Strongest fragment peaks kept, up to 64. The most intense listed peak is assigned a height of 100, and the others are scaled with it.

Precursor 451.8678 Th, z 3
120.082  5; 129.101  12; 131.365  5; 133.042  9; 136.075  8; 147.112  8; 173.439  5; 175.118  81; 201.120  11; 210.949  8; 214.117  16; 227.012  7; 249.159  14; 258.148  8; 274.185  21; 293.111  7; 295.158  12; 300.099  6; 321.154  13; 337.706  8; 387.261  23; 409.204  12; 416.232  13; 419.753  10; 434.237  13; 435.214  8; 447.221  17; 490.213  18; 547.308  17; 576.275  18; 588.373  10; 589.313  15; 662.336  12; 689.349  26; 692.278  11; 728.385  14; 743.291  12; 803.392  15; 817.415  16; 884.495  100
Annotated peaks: y1 +R (175.118), y2 +V (274.185), y4 +C(cam)I (547.308), y5 +D (662.336), b4 (490.213), b6 +SD (692.278)
Possible sequences:
  RM(ox)GESDDC(cam)IVR 99%
Modified residues: oxidation on M2 and carbamidomethylation on C8; Monoisotopic mass: 1352.5813 Da; Error: +0.2 ppm; Explained intensity: 25%; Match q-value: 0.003

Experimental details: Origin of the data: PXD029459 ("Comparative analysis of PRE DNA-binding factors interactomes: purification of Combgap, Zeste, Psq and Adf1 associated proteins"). The biological material was derived from Drosophila melanogaster. The digesting enzyme was trypsin. Instrument = Orbitrap Fusion Lumos.